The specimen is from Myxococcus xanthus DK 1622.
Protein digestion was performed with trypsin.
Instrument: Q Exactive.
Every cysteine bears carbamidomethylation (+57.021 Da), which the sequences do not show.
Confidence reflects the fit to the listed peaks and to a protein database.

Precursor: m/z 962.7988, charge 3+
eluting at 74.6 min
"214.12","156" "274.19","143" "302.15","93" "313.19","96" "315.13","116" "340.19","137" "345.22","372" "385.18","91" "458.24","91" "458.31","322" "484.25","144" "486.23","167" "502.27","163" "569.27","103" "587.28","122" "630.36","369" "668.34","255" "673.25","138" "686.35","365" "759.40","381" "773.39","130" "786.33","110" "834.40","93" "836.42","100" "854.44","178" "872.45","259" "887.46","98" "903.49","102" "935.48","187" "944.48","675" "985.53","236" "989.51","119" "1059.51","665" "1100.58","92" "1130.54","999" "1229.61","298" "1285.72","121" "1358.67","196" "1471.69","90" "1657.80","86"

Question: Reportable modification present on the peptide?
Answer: Modifications to report: none.

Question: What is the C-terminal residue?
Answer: Arginine, R.

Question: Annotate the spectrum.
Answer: y2 274.19 | y3 345.22 | y4 458.31 | y6 630.36 | y7 759.40 | y8 887.46 | y9 944.48 | y10 1059.51 | y11 1130.54 | y12 1229.61 | y13 1358.67 | b5 486.23 | b6 587.28 | b7 686.35 | b8 773.39 | b9 872.45 | b10 985.53 | b6-18 569.27 | b7-18 668.34 | b9-18 854.44 | a5 458.24 | PGF internal 302.15 | GQE internal 315.13 | PGFTV internal 502.27

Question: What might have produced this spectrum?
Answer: PSPGFTVSVIDDQGQEVADGQEGDIAVR
Estimated probability: 0.99